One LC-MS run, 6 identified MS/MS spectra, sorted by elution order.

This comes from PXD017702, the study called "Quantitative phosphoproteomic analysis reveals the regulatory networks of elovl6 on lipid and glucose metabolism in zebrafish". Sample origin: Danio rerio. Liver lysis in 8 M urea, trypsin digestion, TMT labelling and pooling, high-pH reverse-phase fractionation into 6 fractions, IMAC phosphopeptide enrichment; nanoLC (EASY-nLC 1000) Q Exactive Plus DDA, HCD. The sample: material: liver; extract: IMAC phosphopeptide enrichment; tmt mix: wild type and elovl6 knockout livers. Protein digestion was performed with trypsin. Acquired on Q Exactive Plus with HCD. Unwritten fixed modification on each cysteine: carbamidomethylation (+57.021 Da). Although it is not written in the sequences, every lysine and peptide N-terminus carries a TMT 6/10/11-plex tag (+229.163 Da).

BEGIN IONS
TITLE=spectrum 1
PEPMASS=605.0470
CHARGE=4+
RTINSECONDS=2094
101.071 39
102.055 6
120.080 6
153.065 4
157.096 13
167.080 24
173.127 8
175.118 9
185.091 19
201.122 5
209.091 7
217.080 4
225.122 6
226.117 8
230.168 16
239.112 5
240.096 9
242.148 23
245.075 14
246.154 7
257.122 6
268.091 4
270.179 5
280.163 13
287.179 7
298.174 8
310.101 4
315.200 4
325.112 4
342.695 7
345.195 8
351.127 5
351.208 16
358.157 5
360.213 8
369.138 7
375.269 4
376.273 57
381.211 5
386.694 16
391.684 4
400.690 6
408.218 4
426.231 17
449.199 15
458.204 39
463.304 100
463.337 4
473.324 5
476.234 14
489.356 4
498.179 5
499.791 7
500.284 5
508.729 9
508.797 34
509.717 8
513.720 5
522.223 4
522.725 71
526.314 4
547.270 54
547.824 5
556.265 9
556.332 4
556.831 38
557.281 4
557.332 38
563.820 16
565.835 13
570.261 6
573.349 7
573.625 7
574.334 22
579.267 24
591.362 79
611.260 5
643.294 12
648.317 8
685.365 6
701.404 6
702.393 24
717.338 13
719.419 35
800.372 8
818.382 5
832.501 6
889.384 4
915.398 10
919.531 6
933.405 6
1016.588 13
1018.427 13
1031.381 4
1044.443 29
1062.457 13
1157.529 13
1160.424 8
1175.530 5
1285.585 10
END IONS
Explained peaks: y1 = 376.27 | y2 = 463.30 | y3 = 591.36 | y4 = 719.42 | y4^2 = 360.21 | y5 = 832.50 | y6 = 919.53 | y7 = 1016.59 | y7^2 = 508.80 | b1 = 345.20 | b2 = 476.23 | b3 = 547.27 | b4 = 648.32 | b7 = 1031.38 | b8 = 1160.42 | y3-H2O = 573.35 | y3-NH3 = 574.33 | y3-H2O^2 = 287.18 | y4-H2O = 701.40 | y4-NH3 = 702.39 | y4-H2O^2 = 351.21 | y7-H2O^2 = 499.79 | y7-NH3^2 = 500.28 | y8-H2O^2 = 563.82 | b5-H3PO4 = 717.34 | b6-H3PO4 = 818.38 | b7-H3PO4 = 933.41 | b8-H3PO4 = 1062.46 | b9-H3PO4 = 1175.53 | internal PS-CO = 157.10 | internal PS-H2O = 167.08 | internal SI-CO = 173.13 | internal PS = 185.09 | internal SI = 201.12 | internal TD = 217.08 | internal QP = 226.12 | internal LQ = 242.15 | internal DE = 245.08 | internal QQ = 257.12 | internal PSI-H2O = 280.16 | internal PSI = 298.17 | internal DEL = 358.16 | internal LQPS = 426.23 | imm. Q = 101.07 | imm. E = 102.06 | intact tag = 230.17
Possible identities:
- DMATS(ph)TDELQPSIQQSK (0.85)
- DMATST(ph)DELQPSIQQSK (0.10)
These differ only in where the modification sits.
Molecular formula: C92[13C]8H168N23[15N]2O39PS
Calculated mass: 2416.1599 Da
Protein match: Cordon-bleu protein-like 1b (cobll1b, A0A8M6Z2T6)

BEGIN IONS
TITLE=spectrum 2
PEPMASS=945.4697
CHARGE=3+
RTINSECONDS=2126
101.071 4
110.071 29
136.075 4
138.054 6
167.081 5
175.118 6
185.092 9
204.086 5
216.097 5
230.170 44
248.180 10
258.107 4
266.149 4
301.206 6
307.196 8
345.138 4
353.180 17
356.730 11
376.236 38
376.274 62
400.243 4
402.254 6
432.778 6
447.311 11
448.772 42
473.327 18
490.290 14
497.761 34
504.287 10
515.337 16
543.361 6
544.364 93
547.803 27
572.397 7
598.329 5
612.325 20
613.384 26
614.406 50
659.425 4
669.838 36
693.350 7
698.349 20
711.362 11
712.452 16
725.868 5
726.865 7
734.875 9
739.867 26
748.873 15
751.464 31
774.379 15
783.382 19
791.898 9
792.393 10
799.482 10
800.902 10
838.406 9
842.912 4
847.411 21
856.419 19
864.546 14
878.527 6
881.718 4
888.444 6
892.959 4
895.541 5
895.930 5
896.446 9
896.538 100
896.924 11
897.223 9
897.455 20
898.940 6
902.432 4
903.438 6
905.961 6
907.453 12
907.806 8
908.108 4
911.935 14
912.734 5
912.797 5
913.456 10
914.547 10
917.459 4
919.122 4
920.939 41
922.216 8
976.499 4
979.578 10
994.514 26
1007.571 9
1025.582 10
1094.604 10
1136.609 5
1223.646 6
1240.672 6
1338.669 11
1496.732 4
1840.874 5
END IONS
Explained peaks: y1 = 376.27 | y2 = 447.31 | y3 = 544.36 | y4 = 711.36 | y6 = 897.46 | y7 = 994.51 | y7^2 = 497.76 | b1 = 301.21 | b2 = 402.25 | b3 = 515.34 | b4 = 614.41 | b5 = 751.46 | b5^2 = 376.24 | b6 = 864.55 | b6^2 = 432.78 | b7 = 979.58 | b7^2 = 490.29 | b8 = 1094.60 | b8^2 = 547.80 | b9 = 1223.65 | b9^2 = 612.33 | b10 = 1338.67 | b10^2 = 669.84 | b11^2 = 698.35 | b12 = 1496.73 | b12^2 = 748.87 | b13^2 = 792.39 | b14^2 = 856.42 | b15 = 1840.87 | b15^2 = 920.94 | y4-H3PO4 = 613.38 | y4-H2O = 693.35 | y4-H3PO4^2 = 307.20 | y5-H3PO4 = 712.45 | y5-H3PO4^2 = 356.73 | y6-H3PO4 = 799.48 | y6-H3PO4^2 = 400.24 | y7-H3PO4 = 896.54 | y7-H2O = 976.50 | y7-H3PO4^2 = 448.77 | y8-H3PO4 = 1025.58 | y10-H3PO4 = 1240.67 | b12-H2O^2 = 739.87 | b13-H2O^2 = 783.38 | b14-H2O^2 = 847.41 | b15-H2O^2 = 911.94 | prec-H3PO4^3 = 912.80 | internal PS-H2O = 167.08 | internal PS = 185.09 | internal SQ = 216.10 | internal QE = 258.11 | internal SQE = 345.14 | imm. Q = 101.07 | imm. H = 110.07 | intact tag = 230.17
Possible identities:
- ATLVHIDDEDGTSQEPSVS(ph)PAK (0.99)
Molecular formula: C112[13C]8H195N28[15N]2O46P
Calculated mass: 2833.3788 Da
Protein match: Sorbin and SH3 domain-containing protein 1 isoform X1 (sorbs1, A0AB32T8J5)

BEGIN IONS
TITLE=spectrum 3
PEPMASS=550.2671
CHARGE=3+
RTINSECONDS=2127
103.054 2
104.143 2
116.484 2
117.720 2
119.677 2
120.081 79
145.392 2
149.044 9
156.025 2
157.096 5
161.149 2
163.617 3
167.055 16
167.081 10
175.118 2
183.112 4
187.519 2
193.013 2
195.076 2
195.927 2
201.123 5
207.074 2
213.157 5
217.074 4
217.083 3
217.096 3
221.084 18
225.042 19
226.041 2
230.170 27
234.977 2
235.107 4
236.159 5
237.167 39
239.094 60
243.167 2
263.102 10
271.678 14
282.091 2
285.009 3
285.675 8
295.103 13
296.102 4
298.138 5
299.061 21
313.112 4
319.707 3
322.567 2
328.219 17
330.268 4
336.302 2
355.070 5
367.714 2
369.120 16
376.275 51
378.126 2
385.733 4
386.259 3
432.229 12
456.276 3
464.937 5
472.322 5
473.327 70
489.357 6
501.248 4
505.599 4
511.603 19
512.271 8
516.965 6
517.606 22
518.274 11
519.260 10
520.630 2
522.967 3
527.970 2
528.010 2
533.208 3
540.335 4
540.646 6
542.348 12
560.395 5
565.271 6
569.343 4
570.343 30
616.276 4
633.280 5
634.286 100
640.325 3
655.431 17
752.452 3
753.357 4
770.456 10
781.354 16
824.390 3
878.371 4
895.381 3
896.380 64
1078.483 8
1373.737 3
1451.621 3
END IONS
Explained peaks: y1 = 376.28 | y2 = 473.33 | y2^2 = 237.17 | y3 = 640.33 | b2 = 432.23 | b3 = 519.26 | b4 = 634.29 | b5 = 781.35 | b6 = 896.38 | y3-H3PO4 = 542.35 | y3-H3PO4^2 = 271.68 | y4-H3PO4 = 655.43 | y4-H3PO4^2 = 328.22 | y5-H3PO4 = 770.46 | y5-H3PO4^2 = 385.73 | b3-H2O = 501.25 | b4-H2O = 616.28 | b6-H2O = 878.37 | b8-H3PO4 = 1078.48 | a5 = 753.36 | prec-H3PO4^3 = 517.61 | internal DF-CO = 235.11 | internal DF = 263.10 | internal DFD = 378.13 | imm. F = 120.08 | intact tag = 230.17
Possible identities:
- SDSDFDLS(ph)PK (0.99)
Molecular formula: C63[13C]8H112N13[15N]2O27P
Calculated mass: 1647.7799 Da

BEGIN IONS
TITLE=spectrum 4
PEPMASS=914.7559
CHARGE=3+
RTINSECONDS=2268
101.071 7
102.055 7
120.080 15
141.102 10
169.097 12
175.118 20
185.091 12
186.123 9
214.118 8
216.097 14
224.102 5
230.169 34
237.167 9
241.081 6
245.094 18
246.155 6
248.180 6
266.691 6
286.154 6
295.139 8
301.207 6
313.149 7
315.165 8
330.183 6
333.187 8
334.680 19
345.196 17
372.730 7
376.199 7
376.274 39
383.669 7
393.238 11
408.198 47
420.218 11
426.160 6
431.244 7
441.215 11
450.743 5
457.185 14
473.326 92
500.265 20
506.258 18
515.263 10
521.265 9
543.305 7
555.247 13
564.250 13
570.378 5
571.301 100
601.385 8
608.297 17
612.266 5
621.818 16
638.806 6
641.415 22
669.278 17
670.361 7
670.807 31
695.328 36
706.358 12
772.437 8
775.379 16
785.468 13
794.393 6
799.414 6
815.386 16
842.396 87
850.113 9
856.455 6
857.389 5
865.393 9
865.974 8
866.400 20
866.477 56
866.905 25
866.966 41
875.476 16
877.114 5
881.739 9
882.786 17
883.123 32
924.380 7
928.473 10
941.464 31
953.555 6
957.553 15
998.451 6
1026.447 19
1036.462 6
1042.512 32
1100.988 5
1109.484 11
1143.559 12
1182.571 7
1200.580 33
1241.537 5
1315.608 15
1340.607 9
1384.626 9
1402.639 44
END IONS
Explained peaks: y1 = 175.12 | y2 = 246.16 | y3 = 333.19 | y4 = 420.22 | y5 = 521.27 | y6 = 608.30 | y7 = 695.33 | y8 = 842.40 | y9 = 941.46 | y10 = 1042.51 | y11 = 1143.56 | y12 = 1200.58 | y13 = 1315.61 | y14 = 1402.64 | b2 = 431.24 | b4 = 669.28 | b7 = 1026.45 | b9 = 1241.54 | b10 = 1340.61 | y12-H2O = 1182.57 | y14-H2O = 1384.63 | b3-H3PO4 = 500.27 | b4-H3PO4 = 571.30 | b6-H3PO4 = 815.39 | b7-H3PO4 = 928.47 | b8-H2O = 1109.48 | a7 = 998.45 | internal TNV = 315.17 | imm. F = 120.08 | intact tag = 230.17
Possible identities:
- SNS(ph)APM(ox)ITNVSDGTTVFSSTSSAR (0.95)
- S(ph)NSAPM(ox)ITNVSDGTTVFSSTSSAR (0.05)
These differ only in where the modification sits.
Molecular formula: C106[13C]4H182N30[15N]O46PS
Calculated mass: 2741.2418 Da
Protein match: P2R1A-PPP2R2A-interacting phosphatase regulator 1 (LOC101883815, A0A8M3AWQ6)

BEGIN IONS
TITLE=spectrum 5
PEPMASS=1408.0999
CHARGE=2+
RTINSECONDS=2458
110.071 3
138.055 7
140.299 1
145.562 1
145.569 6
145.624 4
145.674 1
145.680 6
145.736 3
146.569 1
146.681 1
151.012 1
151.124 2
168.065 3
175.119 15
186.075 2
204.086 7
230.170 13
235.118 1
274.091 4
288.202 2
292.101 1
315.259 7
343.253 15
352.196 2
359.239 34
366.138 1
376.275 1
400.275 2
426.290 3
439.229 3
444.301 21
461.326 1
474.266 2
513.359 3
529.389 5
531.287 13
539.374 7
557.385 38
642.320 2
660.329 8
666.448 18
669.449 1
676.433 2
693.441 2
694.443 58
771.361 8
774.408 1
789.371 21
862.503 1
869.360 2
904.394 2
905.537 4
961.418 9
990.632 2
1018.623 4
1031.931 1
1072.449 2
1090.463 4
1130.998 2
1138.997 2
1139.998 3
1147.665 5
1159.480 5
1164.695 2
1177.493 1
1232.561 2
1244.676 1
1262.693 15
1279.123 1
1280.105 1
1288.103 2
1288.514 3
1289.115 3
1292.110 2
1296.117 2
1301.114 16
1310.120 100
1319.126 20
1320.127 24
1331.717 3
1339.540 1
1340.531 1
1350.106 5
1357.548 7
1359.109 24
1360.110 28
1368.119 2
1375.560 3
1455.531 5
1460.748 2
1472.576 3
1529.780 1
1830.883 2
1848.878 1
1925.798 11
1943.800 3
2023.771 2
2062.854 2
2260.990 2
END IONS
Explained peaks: y1 = 175.12 | y2 = 288.20 | y3 = 359.24 | y4 = 474.27 | y5 = 531.29 | y6 = 660.33 | y7 = 789.37 | y8 = 904.39 | y9 = 961.42 | y10 = 1090.46 | b1 = 343.25 | b2 = 444.30 | b3 = 557.39 | b4 = 694.44 | b6 = 905.54 | b7 = 1018.62 | b8 = 1147.67 | b9 = 1262.69 | y6-H2O = 642.32 | y7-H2O = 771.36 | y10-H2O = 1072.45 | y11-H3PO4 = 1159.48 | y12-H3PO4 = 1288.51 | y13-H3PO4 = 1455.53 | y18-H3PO4 = 2023.77 | b2-H2O = 426.29 | b3-H2O = 539.37 | b4-H2O = 676.43 | b9-H2O = 1244.68 | b10-H3PO4 = 1331.72 | b11-H3PO4 = 1460.75 | a1 = 315.26 | a3 = 529.39 | a4 = 666.45 | a7 = 990.63 | prec-H3PO4^2 = 1359.11 | internal HP = 235.12 | internal TLH = 352.20 | imm. H = 110.07 | intact tag = 230.17
Possible identities:
- ITLHPNLEDS(ph)ES(ph)EGDEEGDALR (0.99)
Molecular formula: C107[13C]4H178N29[15N]O51P2
Calculated mass: 2814.1837 Da
Protein match: Ecotropic viral integration site 5 protein homolog isoform X1 (evi5b, A0A8M3ATD7)

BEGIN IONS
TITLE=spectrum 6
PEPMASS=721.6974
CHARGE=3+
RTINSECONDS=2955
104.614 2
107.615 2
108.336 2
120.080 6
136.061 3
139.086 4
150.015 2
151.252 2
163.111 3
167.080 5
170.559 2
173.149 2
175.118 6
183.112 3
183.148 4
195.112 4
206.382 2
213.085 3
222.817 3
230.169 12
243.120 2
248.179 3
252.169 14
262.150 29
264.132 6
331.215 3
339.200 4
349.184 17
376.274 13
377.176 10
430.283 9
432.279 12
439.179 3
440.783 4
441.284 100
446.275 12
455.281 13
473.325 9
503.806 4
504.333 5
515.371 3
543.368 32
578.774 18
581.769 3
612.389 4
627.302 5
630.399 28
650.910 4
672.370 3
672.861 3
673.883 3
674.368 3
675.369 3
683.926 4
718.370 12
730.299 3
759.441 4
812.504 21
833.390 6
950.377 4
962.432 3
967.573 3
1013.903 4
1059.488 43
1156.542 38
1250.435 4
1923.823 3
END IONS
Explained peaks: y1 = 175.12 | y2 = 262.15 | y3 = 377.18 | y6 = 718.37 | y7 = 833.39 | y8 = 962.43 | y9 = 1059.49 | y10 = 1156.54 | y10^2 = 578.77 | y11^2 = 627.30 | b1 = 331.22 | b2 = 430.28 | b3 = 543.37 | b4 = 630.40 | b4-H2O = 612.39 | b6-H3PO4 = 812.50 | a3 = 515.37 | internal PP = 195.11 | internal PPED = 439.18 | intact tag = 230.17
Possible identities:
- TVLSIS(ph)PPPEDLLDDSR (0.99)
Molecular formula: C88[13C]4H153N21[15N]O35P
Calculated mass: 2162.0711 Da
Protein match: Nuclear factor of activated T-cells 5 (nfat5a, Q6PD88)